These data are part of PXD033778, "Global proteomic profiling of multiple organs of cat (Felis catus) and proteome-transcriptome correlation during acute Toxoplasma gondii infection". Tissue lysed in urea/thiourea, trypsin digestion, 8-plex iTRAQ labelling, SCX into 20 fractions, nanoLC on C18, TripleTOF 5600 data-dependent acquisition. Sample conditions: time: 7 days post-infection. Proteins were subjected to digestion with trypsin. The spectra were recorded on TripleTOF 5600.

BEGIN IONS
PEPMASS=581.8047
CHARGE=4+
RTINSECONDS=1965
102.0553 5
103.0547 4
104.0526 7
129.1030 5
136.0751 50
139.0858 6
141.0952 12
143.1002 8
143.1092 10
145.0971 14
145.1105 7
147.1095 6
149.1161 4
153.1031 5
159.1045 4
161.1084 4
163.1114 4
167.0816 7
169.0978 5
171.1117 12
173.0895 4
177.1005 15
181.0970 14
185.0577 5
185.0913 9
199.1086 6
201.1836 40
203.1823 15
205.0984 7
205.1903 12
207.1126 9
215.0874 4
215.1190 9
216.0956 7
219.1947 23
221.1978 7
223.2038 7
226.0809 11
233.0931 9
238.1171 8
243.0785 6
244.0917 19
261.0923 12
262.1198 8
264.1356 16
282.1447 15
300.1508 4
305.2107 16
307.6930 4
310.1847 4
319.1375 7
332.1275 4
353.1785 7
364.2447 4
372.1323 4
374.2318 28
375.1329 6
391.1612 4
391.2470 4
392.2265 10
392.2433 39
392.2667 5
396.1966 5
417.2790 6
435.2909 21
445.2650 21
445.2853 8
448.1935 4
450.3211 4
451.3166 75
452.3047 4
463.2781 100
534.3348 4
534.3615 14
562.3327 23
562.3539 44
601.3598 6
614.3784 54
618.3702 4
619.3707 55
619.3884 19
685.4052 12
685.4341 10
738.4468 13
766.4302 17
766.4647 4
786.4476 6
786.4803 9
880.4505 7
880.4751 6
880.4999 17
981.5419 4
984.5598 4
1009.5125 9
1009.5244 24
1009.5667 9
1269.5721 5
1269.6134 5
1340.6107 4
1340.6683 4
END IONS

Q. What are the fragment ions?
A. b2+ 463.28, y1+ 451.32, b4+ 619.37, y2+ 614.38, Imm-Y 136.08, b3+ 562.35, b1+ 392.24, b7+ 1009.52, a2+ 435.29, b2-H2O+ 445.27, internal-NE 244.09, b5+ 766.43, intact tag 305.21, internal-GF-CO 177.10, internal-PT-H2O 181.10, internal-TA-CO 145.10, a3+ 534.36, a5+ 738.45, y3+ 685.41, internal-AV 171.11, internal-NE-H2O 226.08, y4+ 786.48, internal-FN 262.12, Imm-M 104.05, internal-GFN 319.14, internal-NE-CO 216.10, internal-GF 205.10, b6+ 880.48, internal-PT 199.11, b4-H2O+ 601.36, internal-NEM 375.13, Imm-E 102.06, internal-AP 169.10, b9+ 1269.61, internal-MEA 332.13, internal-FNE 391.16, y2++ 307.69, y6+ 984.56, internal-TA 173.09, b10+ 1340.67, a1+ 364.24

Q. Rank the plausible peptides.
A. {"(+304.21)-SAVGFNEMEAPTTAYK(+304.21)": "near certain, 99%"}

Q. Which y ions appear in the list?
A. y1, y2, y3, y4 and y6.

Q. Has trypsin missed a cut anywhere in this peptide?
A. No missed sites.

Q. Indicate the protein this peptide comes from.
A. SH3 domain-containing protein (HCLS1, A0ABI7YSE6), residues 208 to 223.